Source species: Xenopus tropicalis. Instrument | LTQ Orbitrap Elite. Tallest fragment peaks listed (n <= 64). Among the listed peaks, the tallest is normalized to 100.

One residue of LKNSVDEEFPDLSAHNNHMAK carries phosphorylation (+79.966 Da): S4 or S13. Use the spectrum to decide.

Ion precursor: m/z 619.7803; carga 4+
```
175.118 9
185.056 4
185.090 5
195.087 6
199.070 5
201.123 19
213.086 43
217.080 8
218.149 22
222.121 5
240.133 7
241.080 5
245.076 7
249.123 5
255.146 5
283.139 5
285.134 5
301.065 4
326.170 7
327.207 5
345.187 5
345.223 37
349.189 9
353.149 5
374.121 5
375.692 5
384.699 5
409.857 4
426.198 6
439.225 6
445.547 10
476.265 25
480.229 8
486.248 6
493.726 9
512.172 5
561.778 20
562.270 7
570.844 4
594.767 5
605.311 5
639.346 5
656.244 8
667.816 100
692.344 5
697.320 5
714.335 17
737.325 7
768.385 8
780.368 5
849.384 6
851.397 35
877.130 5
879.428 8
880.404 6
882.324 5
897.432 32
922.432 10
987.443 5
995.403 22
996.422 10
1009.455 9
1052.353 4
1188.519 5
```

Localization to S4 is in line with y10(2+) at 561.778, y12(2+) at 667.816 and b8 at 995.403; localization to S13 is not. The modified site is S4, giving LKNS(+79.97)VDEEFPDLSAHNNHMAK.

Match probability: 99%
Labelled peaks: 185.09 (PD-CO internal); 201.12 (y2-NH3); 213.09 (PD internal); 217.08 (DE-CO internal); 218.15 (y2); 245.08 (DE internal); 326.17 (PDL internal); 349.19 (y3); 374.12 (DEE internal); 384.70 (b7-H3PO4(2+)); 426.20 (y7(2+)); 445.55 (y12(3+)); 486.25 (y4); 561.78 (y10(2+)); 562.27 (y10(2+) iso1); 639.35 (b6-H3PO4); 667.82 (y12(2+)); 697.32 (y6-NH3); 714.34 (y6); 737.33 (b6); 768.39 (b7-H3PO4); 851.40 (y7); 897.43 (b8-H3PO4); 922.43 (y8); 995.40 (b8); 996.42 (b8 iso1); 1009.46 (y9)